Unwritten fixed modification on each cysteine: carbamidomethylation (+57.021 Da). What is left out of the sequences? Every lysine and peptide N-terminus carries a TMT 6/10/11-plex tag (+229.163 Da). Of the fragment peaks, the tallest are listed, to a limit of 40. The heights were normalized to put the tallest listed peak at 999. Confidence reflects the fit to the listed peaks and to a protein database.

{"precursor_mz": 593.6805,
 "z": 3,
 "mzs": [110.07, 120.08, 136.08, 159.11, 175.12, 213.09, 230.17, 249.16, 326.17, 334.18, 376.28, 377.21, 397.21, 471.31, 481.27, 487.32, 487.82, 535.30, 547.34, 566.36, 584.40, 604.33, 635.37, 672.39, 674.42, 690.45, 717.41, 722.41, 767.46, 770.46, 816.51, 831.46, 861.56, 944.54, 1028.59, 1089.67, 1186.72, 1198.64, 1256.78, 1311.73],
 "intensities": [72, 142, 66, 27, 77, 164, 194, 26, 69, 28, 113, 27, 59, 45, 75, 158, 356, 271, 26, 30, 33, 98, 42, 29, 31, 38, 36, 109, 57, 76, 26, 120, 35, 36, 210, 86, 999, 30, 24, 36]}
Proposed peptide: M(+15.99)ININILSVCK
Posterior probability: 0.90
Modified residues: oxidation on M1 | Molecular formula: C72[13C]8H141N17[15N]2O21S2 | Monoisotopic mass: 1778.0200 Da | Precursor error: -0.2 ppm | Cleavages seen: 8 of 10 | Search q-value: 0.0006 | Protein match: Very-long-chain 3-oxoacyl-CoA reductase (HSD17B12, Q53GQ0) | Location: 157-167 | Organism: Homo sapiens | Residues the ladder does not order: I2-N3, V9-C10
Ions assigned: [(230.17, "intact tag"), (376.28, "y1"), (377.21, "b1"), (604.33, "b3"), (635.37, "y3"), (717.41, "b4"), (722.41, "y4"), (767.46, "b5-CH4SO"), (831.46, "b5"), (944.54, "b6")]

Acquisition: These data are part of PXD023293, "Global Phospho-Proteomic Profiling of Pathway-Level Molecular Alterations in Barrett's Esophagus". The sample originates from Homo sapiens. Sample conditions: material: esophageal biopsy; multiplexed: Barrett's esophagus, paired adjacent normal and non-Barrett's control biopsies. Digestion of the proteins employed trypsin. Source instrument: Q Exactive HF-X. Multiply charged fragments may be listed at their singly charged m/z, since the data were charge-deconvoluted.